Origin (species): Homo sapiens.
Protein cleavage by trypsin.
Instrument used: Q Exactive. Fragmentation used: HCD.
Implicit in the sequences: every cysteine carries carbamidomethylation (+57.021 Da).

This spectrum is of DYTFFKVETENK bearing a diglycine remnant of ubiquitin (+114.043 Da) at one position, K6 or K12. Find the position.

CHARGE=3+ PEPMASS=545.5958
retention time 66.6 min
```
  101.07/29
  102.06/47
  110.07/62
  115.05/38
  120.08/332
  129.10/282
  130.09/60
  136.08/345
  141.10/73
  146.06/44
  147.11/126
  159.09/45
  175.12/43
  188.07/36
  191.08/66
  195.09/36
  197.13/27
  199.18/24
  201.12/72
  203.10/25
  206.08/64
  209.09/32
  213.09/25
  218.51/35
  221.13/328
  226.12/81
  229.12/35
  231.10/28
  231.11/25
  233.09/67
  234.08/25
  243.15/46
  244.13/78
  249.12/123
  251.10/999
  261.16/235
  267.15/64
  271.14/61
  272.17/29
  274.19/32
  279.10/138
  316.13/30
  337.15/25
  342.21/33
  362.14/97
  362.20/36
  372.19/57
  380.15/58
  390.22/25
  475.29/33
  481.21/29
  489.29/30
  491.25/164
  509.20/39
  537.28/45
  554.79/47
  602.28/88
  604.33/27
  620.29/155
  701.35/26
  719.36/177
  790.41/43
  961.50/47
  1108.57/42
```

Modification at K6 explains y4 at 491.25, y5 at 620.29 and y6 at 719.36; modification at K12 does not. The answer is K6, corresponding to DYTFFK[+114.0429]VETENK.

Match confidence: 99%
Ion assignments: 251.10: a2, 136.08: imm(Y), 120.08: imm(F), 221.13: int(TF-28), 129.10: y1-18, 261.16: y2, 719.36: y6, 491.25: y4, 620.29: y5, 279.10: b2, 147.11: y1, 249.12: int(TF), 362.14: b3-18, 602.28: y5-18, 244.13: y2-17, 201.12: int(VE-28), 130.09: y1-17, 380.15: b3, 372.19: y3-18, 961.50: y7, 554.79: y8^2+, 102.06: imm(E), 243.15: y2-18, 537.28: int(FFK[+114.0429]), 1108.57: y8, 509.20: b4-18, 229.12: int(VE), 342.21: int(K[+114.0429]V), 489.29: int(FK[+114.0429]V), 231.10: int(ET), 701.35: y6-18, 213.09: int(ET-18), 203.10: int(ET-28), 231.11: int(TF-18)